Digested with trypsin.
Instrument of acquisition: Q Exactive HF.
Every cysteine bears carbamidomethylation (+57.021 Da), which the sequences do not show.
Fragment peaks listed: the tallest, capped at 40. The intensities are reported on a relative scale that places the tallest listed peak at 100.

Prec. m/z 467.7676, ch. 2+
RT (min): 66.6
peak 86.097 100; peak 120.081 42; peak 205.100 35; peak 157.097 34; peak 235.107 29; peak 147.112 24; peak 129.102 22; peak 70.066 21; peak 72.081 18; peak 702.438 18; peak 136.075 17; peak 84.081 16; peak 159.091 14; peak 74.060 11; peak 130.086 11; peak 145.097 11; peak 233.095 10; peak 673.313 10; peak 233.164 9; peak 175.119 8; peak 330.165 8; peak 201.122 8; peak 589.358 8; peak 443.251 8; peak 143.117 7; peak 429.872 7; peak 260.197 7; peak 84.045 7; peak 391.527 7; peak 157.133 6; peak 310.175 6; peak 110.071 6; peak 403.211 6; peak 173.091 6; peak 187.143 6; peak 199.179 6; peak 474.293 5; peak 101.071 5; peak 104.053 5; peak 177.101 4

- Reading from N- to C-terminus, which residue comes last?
  Lysine, written K.

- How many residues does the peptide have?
  A total of 8 residues.

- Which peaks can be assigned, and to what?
  147.112 -> y1; 260.197 -> y2; 589.358 -> y5; 702.438 -> y6; 233.095 -> b2; 129.102 -> y1-H2O; 130.086 -> y1-NH3; 74.060 -> a1; 205.100 -> a2; 330.165 -> internal-LSE; 443.251 -> internal-LSEL; 84.045 -> imm. E-H2O; 84.081 -> imm. K-NH3; 86.097 -> imm. L/I; 104.053 -> imm. M

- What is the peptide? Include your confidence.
  * TMLSELIK, near certain, 99%